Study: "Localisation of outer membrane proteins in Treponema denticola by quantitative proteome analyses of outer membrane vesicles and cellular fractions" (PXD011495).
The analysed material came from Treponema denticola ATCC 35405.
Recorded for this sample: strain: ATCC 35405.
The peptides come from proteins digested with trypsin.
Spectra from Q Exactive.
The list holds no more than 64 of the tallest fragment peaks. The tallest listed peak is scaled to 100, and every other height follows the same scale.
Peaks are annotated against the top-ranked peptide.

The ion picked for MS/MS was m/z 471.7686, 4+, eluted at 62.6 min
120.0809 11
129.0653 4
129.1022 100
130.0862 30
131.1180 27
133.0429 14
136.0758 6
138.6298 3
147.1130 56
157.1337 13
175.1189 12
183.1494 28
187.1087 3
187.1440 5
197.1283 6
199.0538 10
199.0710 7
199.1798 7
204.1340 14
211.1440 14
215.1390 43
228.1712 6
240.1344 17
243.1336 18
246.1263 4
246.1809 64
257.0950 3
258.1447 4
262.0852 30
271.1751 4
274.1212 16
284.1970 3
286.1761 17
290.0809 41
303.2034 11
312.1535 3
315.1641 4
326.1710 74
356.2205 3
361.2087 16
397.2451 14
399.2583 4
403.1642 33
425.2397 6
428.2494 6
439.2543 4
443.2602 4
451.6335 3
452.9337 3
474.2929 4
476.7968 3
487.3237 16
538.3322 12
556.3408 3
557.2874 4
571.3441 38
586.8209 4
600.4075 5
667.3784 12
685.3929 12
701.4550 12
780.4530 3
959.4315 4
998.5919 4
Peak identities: 129.1022 (y1-H2O), 130.0862 (y1-NH3), 133.0429 (imm C(cam)), 147.1130 (y1), 228.1712 (y2-H2O), 246.1263 (a2), 246.1809 (y2), 274.1212 (b2), 286.1761 (y5^2), 315.1641 (int. EKG), 326.1710 (int. PID), 356.2205 (int. ELL), 361.2087 (y3), 403.1642 (b3), 425.2397 (int. PIDV), 428.2494 (int. LEKG), 439.2543 (int. LPID), 443.2602 (int. KGEK), 474.2929 (y4), 571.3441 (y5), 998.5919 (y9)
Putative peptide: LC[Carbamidomethyl]ELLEKGEKLPIDVK (confidence 0.99)
PTMs: carbamidomethylation on C2; Molecular formula: C84H146N20O26S; Error: +0.8 ppm; Intensity explained: 52%; Measured neutral mass: 1883.045 Da; Order not fixed by the main ion series: L1-C2, L4-K7, G8-L11
Probable second peptide in the scan: EITIALVGK, 2+, precursor 472.30. Ions: 204.1340 (y2), 243.1336 (b2), 303.2034 (y3), 487.3237 (y5), 600.4075 (y6), 701.4550 (y7)